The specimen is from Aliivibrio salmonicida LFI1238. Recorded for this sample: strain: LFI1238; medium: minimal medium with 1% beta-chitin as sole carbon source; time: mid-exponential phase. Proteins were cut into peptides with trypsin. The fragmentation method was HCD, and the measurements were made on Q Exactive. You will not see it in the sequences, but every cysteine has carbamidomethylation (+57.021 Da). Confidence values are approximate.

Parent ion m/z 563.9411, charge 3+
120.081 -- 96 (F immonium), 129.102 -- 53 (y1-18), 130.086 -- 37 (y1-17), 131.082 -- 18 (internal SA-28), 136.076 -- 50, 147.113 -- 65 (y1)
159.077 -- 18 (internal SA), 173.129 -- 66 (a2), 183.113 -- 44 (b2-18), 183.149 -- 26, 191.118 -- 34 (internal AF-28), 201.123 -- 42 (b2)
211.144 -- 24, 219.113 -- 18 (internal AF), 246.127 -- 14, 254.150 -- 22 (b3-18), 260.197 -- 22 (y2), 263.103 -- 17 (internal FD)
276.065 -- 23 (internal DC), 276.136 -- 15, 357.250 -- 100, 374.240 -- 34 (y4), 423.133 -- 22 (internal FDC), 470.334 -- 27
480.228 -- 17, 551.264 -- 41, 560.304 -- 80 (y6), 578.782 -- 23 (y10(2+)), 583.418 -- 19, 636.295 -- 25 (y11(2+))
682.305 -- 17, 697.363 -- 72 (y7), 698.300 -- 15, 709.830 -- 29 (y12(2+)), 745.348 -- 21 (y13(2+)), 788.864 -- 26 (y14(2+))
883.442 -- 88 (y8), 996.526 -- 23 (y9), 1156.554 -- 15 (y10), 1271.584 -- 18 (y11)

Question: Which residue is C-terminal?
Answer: Lysine [K].

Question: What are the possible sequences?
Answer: ISAFDCIWHGEGGLK
Confidence: secure, 99%
Apparently also in the isolation window: KGM[+15.9949]FAM[+15.9949]MNYLLPLK (3+), giving y3 357.250, y4 470.334, b4 480.228, b5 551.264, y5 583.418, b6 698.300